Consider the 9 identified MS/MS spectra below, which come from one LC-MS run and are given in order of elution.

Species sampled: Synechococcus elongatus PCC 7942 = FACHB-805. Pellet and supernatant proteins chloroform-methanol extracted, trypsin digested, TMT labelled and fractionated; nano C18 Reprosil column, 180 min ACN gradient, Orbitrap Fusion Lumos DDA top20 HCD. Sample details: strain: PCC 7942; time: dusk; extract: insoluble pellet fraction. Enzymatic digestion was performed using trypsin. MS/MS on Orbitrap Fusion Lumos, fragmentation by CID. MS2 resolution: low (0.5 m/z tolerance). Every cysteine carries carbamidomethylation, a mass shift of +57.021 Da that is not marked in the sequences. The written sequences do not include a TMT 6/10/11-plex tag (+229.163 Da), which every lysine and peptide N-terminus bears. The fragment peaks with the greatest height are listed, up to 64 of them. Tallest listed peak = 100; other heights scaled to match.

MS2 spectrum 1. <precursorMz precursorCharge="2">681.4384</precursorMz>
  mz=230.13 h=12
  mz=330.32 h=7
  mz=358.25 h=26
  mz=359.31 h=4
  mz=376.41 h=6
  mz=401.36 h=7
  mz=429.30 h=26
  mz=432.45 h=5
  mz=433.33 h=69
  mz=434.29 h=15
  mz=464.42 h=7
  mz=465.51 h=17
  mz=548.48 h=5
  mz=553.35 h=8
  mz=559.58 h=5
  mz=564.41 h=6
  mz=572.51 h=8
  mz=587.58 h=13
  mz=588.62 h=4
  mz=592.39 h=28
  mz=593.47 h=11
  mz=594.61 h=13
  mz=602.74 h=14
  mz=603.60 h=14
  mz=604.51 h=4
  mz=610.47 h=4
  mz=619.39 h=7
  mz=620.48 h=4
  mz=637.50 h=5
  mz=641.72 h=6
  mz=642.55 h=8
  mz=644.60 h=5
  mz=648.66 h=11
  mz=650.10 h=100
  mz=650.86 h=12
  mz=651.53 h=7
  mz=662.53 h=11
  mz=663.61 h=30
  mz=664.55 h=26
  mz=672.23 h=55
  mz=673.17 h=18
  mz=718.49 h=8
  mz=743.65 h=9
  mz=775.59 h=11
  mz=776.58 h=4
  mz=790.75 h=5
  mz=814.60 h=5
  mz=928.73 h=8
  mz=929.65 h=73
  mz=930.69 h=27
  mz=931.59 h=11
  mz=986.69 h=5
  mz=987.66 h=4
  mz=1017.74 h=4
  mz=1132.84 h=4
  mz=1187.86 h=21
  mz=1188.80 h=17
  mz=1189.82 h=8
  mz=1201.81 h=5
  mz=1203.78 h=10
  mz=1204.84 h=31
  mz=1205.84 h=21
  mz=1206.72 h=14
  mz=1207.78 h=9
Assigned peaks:
m/z 376.41: y1 +K
m/z 433.33: y2 +G
m/z 548.48: y3 +D
m/z 619.39: y4 +A
m/z 718.49: y5 +V
m/z 775.59: y6 +G
m/z 587.58: b1 +K
m/z 644.60: b2 +G
m/z 743.65: b3 +V
m/z 814.60: b4 +A
m/z 929.65: b5 +D
m/z 465.51: b5(2+)
m/z 986.69: b6 +G
m/z 358.25: y1-18
m/z 559.58: a1
m/z 672.23: p-18(2+)
m/z 434.29: y2 M+1
m/z 588.62: b1 M+1
m/z 776.58: y6 M+1
m/z 930.69: b5 M+1
Likeliest peptide: KGVADGK 99%
Calculated mass: 1360.8647 Da | Share of listed intensity explained: 39% | Backbone bonds with an ion: 6 of 6 | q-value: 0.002 | Protein match: Small ribosomal subunit protein uS5 (rpsE, Q31L23)

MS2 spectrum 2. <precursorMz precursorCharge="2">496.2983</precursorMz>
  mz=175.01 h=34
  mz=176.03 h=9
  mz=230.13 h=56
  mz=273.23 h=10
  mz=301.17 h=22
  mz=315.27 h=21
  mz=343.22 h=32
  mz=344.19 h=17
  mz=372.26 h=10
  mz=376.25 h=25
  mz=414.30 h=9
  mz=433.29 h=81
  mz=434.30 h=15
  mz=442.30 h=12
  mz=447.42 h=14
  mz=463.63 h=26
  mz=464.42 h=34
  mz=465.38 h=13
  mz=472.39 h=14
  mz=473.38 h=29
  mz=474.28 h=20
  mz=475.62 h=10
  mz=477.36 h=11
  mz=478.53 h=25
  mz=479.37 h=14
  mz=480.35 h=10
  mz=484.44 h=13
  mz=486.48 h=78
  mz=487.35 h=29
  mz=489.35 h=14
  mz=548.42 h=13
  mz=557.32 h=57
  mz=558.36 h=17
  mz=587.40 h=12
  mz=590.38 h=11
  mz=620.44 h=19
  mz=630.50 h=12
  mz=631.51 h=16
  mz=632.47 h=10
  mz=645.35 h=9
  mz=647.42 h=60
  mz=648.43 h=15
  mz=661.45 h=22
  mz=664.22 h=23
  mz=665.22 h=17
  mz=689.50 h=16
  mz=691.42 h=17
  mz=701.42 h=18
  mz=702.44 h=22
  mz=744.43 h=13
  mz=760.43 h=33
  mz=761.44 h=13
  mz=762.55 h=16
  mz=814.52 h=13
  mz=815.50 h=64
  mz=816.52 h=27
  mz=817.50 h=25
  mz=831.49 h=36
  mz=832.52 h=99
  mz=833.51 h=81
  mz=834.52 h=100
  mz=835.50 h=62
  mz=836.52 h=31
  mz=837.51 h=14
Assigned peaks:
m/z 175.01: y1 +R
m/z 473.38: y5
m/z 620.44: y6 +F
m/z 691.42: y7 +A
m/z 301.17: b1 +A
m/z 372.26: b2 +A
m/z 590.38: b4 +FA
m/z 661.45: b5 +A
m/z 760.43: b6 +V
m/z 273.23: a1
m/z 761.44: b6 M+1
Likeliest peptide: AAFAAVGR 90%
Calculated mass: 990.5814 Da | Share of listed intensity explained: 13% | Backbone bonds with an ion: 7 of 7 | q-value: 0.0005

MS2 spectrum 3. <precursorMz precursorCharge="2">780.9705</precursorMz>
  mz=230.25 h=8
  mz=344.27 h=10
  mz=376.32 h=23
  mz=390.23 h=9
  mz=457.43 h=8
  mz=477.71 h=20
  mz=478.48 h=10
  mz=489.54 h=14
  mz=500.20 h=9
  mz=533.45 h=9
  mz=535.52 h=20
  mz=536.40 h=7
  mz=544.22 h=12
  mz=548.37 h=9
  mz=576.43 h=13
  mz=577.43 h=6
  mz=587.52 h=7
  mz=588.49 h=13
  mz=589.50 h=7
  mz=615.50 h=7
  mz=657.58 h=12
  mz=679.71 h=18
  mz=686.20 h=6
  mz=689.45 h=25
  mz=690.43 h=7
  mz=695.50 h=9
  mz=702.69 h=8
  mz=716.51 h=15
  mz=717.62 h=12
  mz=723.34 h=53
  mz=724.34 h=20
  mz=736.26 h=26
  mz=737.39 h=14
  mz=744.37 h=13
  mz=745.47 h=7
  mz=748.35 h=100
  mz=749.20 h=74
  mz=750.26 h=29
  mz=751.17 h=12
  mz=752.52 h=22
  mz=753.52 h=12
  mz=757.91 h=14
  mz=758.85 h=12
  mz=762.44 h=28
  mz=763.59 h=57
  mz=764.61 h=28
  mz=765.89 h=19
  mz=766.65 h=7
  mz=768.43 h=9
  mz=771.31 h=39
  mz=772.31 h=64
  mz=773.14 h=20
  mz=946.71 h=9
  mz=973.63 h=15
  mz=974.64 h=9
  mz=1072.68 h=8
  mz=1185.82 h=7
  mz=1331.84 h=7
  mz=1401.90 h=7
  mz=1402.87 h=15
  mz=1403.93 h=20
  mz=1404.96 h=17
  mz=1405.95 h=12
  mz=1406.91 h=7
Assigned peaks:
m/z 376.32: y1 +K
m/z 489.54: y2 +L
m/z 588.49: y3 +V
m/z 946.71: y6 +TQE
m/z 615.50: b4
m/z 716.51: b5 +T
m/z 973.63: b7 +QE
m/z 1072.68: b8 +V
m/z 1185.82: b9 +L
m/z 772.31: p-18(2+)
m/z 974.64: b7 M+1
Likeliest peptide: GTNLTQEVLK 90%
Calculated mass: 1559.9289 Da | Share of listed intensity explained: 16% | Backbone bonds with an ion: 5 of 9 | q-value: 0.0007

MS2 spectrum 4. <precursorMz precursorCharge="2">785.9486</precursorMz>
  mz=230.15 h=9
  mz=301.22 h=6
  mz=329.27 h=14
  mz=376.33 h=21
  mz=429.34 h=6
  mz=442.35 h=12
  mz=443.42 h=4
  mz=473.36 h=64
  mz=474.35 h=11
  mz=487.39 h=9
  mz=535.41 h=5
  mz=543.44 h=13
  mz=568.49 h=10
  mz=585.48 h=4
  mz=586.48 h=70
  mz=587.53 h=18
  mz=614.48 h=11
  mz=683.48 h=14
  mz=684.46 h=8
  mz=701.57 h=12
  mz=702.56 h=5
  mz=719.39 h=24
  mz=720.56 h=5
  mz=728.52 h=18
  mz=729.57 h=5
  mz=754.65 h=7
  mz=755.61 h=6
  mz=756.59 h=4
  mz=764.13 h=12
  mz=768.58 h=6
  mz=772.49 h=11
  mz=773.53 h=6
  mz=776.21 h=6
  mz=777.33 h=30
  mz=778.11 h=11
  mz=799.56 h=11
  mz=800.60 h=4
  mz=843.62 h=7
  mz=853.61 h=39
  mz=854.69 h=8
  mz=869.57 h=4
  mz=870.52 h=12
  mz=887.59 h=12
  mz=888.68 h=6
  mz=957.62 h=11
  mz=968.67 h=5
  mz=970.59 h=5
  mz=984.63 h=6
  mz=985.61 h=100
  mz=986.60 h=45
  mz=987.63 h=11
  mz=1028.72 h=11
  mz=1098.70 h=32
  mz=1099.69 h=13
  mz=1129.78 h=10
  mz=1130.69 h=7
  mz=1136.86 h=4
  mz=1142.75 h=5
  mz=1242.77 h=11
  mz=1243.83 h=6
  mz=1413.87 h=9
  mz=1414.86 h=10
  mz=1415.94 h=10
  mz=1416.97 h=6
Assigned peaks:
m/z 970.59: y8
m/z 1142.75: y10 +TA
m/z 301.22: b1 +A
m/z 429.34: b2 +Q
m/z 887.59: b7
m/z 984.63: b8 +P
m/z 870.52: b7-17
m/z 777.33: p-18(2+)
m/z 888.68: b7 M+1
Likeliest peptide: AQTATGQPLLWR 90%
Calculated mass: 1569.8830 Da | Share of listed intensity explained: 10% | Backbone bonds with an ion: 5 of 11 | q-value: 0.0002 | Protein match: PDZ/DHR/GLGF (Synpcc7942_1394, Q31NE5)

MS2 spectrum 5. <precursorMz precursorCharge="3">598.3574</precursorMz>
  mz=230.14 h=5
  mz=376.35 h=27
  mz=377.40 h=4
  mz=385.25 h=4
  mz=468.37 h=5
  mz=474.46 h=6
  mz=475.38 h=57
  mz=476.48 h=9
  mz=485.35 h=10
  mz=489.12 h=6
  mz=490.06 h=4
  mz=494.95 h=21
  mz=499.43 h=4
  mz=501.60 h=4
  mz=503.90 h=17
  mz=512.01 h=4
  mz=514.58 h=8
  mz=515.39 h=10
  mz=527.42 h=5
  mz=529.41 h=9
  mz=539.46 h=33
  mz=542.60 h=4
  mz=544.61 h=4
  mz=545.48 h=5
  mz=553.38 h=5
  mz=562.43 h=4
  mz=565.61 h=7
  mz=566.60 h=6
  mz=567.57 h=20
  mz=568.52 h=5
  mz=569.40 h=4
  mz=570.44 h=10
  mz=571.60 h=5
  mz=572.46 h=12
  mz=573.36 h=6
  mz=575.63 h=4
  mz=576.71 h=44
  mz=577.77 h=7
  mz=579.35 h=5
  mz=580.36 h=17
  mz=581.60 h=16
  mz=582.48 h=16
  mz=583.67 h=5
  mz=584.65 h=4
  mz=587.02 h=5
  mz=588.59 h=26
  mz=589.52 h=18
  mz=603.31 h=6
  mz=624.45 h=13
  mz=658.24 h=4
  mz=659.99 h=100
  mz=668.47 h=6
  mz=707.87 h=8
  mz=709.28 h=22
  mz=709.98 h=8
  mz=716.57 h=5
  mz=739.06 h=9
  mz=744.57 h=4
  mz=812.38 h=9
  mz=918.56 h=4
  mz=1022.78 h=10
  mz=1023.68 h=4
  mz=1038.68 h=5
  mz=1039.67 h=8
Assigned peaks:
m/z 376.35: y1 +K
m/z 475.38: y2 +V
m/z 588.59: y3 +I
m/z 716.57: y4 +Q
m/z 468.37: b6(2+)
m/z 503.90: b7(2+) +A
m/z 539.46: b8(2+) +A
m/z 659.99: b10(2+) +QI
m/z 709.28: b11(2+) +V
m/z 570.44: y3-18
m/z 494.95: b7-18(2+)
m/z 377.40: y1 M+1
m/z 476.48: y2 M+1
m/z 571.60: y3-18 M+1
Likeliest peptide: LTNFETAAQIVK 90%
Calculated mass: 1792.0500 Da | Share of listed intensity explained: 46% | Backbone bonds with an ion: 6 of 11 | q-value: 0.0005

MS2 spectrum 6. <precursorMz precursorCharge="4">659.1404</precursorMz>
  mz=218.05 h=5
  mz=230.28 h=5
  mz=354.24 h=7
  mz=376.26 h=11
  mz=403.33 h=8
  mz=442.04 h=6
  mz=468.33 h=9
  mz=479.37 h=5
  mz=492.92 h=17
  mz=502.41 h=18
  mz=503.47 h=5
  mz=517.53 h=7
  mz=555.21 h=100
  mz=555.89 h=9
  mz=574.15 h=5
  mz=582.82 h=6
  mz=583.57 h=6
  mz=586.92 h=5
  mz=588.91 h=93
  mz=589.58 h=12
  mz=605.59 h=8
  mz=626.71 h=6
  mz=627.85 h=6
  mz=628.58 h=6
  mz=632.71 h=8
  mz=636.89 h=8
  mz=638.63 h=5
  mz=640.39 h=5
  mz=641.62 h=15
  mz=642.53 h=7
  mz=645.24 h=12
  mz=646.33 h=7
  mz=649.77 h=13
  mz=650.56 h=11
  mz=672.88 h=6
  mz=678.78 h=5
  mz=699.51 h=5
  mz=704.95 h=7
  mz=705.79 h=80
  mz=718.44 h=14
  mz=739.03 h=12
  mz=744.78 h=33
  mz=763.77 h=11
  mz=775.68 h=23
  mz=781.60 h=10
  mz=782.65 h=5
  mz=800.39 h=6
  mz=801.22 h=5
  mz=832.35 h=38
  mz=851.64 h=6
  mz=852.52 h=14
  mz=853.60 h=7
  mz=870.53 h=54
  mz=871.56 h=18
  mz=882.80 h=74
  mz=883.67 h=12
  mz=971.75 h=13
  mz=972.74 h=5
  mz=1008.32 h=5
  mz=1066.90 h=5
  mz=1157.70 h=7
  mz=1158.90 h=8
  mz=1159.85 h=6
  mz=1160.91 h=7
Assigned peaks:
m/z 403.33: y4
m/z 502.41: y5 +V
m/z 870.53: y9
m/z 971.75: y10 +T
m/z 492.92: b6(2+)
m/z 605.59: b9(2+) +PGA
m/z 718.44: b11(2+) +LL
m/z 775.68: b12(2+) +N
m/z 832.35: b13(2+) +I
m/z 882.80: b14(2+) +T
m/z 852.52: y9-18
m/z 503.47: y5 M+1
m/z 871.56: y9 M+1
m/z 972.74: y10 M+1
Likeliest peptide: GSVPGKPGALLNITPATVVGQQA 90%
Calculated mass: 2632.5318 Da | Share of listed intensity explained: 32% | Backbone bonds with an ion: 8 of 22 | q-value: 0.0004 | Protein match: Large ribosomal subunit protein uL3 (rplC, Q31L07)

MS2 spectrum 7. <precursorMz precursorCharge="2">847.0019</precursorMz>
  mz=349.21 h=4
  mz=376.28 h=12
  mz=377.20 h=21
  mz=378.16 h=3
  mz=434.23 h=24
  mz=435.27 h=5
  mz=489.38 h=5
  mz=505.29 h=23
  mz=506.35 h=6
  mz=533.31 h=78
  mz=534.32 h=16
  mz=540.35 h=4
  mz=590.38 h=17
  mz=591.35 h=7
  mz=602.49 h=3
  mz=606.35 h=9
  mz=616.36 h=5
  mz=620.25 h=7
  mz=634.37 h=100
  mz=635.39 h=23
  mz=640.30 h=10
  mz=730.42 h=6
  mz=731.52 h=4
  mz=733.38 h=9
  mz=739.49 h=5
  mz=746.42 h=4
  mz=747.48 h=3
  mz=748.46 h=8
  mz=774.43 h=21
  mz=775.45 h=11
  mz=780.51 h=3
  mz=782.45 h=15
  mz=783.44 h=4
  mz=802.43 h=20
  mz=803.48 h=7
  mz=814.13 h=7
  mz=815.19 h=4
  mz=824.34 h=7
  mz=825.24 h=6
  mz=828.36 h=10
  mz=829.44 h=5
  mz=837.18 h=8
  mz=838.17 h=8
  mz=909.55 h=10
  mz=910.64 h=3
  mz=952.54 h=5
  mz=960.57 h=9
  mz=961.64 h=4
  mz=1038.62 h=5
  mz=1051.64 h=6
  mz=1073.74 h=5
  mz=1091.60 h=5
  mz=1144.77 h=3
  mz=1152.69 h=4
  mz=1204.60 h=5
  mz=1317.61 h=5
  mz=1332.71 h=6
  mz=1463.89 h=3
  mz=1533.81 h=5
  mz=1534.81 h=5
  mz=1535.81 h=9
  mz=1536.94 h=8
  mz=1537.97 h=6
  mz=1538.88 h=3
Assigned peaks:
m/z 376.28: y1 +K
m/z 489.38: y2 +L
m/z 602.49: y3 +L
m/z 730.42: y4 +Q
m/z 960.57: y6 +TE
m/z 1073.74: y7 +I
m/z 1144.77: y8 +A
m/z 616.36: y9(2+) +S
m/z 1332.71: y10 +T
m/z 620.25: b4
m/z 733.38: b5 +I
m/z 1091.60: b8 +TEQ
m/z 1204.60: b9 +L
m/z 1317.61: b10 +L
m/z 434.23: a2
m/z 838.17: p-18(2+)
m/z 731.52: y4 M+1
m/z 961.64: y6 M+1
Likeliest peptide: MTSAITEQLLK 90%
Calculated mass: 1691.9897 Da | Share of listed intensity explained: 18% | Backbone bonds with an ion: 9 of 10 | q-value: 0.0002 | Protein match: Cyanate hydratase (cynS, Q59948)

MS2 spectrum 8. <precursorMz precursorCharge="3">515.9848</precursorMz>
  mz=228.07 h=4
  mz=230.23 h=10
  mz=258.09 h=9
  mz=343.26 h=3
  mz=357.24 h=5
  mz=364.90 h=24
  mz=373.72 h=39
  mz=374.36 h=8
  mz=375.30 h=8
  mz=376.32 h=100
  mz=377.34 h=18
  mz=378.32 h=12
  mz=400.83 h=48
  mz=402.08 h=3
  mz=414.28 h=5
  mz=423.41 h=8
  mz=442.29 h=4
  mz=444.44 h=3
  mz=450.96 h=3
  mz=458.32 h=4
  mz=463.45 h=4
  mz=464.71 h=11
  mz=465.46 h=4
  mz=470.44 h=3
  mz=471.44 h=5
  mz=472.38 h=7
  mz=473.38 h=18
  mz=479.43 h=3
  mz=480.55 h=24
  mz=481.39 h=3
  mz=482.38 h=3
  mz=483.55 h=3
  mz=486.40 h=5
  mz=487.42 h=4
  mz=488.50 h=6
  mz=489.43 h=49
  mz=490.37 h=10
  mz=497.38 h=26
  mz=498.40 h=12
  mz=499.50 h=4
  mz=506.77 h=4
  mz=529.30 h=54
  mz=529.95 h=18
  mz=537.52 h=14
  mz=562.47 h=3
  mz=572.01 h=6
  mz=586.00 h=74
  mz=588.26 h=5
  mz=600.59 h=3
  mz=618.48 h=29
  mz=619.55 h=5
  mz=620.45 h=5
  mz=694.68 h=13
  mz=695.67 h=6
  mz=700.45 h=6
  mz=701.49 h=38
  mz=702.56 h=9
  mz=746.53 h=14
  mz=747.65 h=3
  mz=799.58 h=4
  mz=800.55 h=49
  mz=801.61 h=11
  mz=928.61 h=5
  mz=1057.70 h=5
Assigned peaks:
m/z 376.32: y1 +K
m/z 489.43: y2 +L
m/z 618.48: y3 +E
m/z 746.53: y4 +Q
m/z 373.72: y4(2+)
m/z 423.41: y5(2+) +V
m/z 701.49: b4
m/z 800.55: b5 +V
m/z 400.83: b5(2+)
m/z 928.61: b6 +Q
m/z 464.71: b6(2+)
m/z 1057.70: b7 +E
m/z 529.30: b7(2+)
m/z 586.00: b8(2+) +L
m/z 472.38: y2-17
m/z 364.90: y4-18(2+)
m/z 374.36: a2
m/z 377.34: y1 M+1
m/z 490.37: y2 M+1
m/z 619.55: y3 M+1
m/z 702.56: b4 M+1
m/z 747.65: y4 M+1
m/z 801.61: b5 M+1
Likeliest peptide: TAWLVQELK 99%
Calculated mass: 1544.9332 Da | Share of listed intensity explained: 68% | Backbone bonds with an ion: 5 of 8 | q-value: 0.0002

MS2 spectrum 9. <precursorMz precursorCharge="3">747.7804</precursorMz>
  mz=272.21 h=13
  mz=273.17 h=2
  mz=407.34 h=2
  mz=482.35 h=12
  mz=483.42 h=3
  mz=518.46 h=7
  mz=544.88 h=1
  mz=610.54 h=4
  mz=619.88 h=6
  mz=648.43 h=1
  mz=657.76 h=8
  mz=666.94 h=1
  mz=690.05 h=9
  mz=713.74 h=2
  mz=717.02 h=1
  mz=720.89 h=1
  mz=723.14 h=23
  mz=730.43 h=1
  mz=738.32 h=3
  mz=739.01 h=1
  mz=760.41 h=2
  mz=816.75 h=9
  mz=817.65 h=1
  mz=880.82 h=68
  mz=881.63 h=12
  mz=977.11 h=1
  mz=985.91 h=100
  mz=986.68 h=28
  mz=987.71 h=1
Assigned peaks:
m/z 272.21: y3 +PVG
m/z 482.35: y5 +PL
m/z 518.46: b5(2+)
m/z 816.75: b11(2+)
m/z 880.82: b12(2+) +Q
m/z 985.91: b14(2+) +PL
m/z 483.42: y5 M+1
Likeliest peptide: TSIFKPSLGELQPLPVG 90%
Calculated mass: 2240.3186 Da | Share of listed intensity explained: 65% | Backbone bonds with an ion: 4 of 16 | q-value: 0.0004 | Protein match: Metallo-beta-lactamase domain-containing protein (Synpcc7942_0805, Q31Q32)